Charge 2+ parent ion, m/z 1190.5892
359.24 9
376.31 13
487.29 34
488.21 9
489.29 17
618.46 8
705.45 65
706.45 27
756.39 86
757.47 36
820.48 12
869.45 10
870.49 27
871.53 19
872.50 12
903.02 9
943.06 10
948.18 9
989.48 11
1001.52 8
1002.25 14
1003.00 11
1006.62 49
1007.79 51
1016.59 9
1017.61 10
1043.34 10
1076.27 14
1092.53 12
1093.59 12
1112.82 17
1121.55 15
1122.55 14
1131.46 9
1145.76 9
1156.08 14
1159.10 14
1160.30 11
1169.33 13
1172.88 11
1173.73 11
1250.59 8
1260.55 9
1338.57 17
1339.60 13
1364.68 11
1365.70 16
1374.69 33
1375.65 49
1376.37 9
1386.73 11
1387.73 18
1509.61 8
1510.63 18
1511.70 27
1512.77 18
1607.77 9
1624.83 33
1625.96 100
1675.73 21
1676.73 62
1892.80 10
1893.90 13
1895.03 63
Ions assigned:
  756.39 b5
  705.45 y4
  1006.62 y6
  757.47 b5 M+1
  487.29 b2
  1374.69 b10
  1624.83 y11
  1511.70 y10
  706.45 y4 M+1
  870.49 y12++
  1675.73 b12
  1512.77 y10 M+1
  489.29 y2
  1121.55 y7
  376.31 y1
  1893.90 y14
  820.48 y5
  989.48 y6-NH3
  1364.68 y9
  869.45 b6
  488.21 b2 M+1
  1016.59 b7
  359.24 b1
  1607.77 y11-NH3
  618.46 y3
  1250.59 y8
Possible identities: {"[TMT6plex]-EQPGDLFNEDWDSELK[TMT6plex]": 0.99}
Cleavages seen: 14 of 15
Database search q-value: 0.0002
Order taken from the database: P3-G4

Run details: This sample is of Homo sapiens origin. Sample conditions: material: bronchoalveolar lavage fluid supernatant; mixed groups: active TB pretreatment and end of treatment in one TMT set; extract: albumin and IgG depleted, C18 StageTip fractionated peptides; fraction: fraction 3. Protease for the digest: trypsin. Spectra were acquired by CID fragmentation; the instrument was Orbitrap Fusion Lumos. Low-resolution MS/MS; allow 0.5 m/z on fragment masses.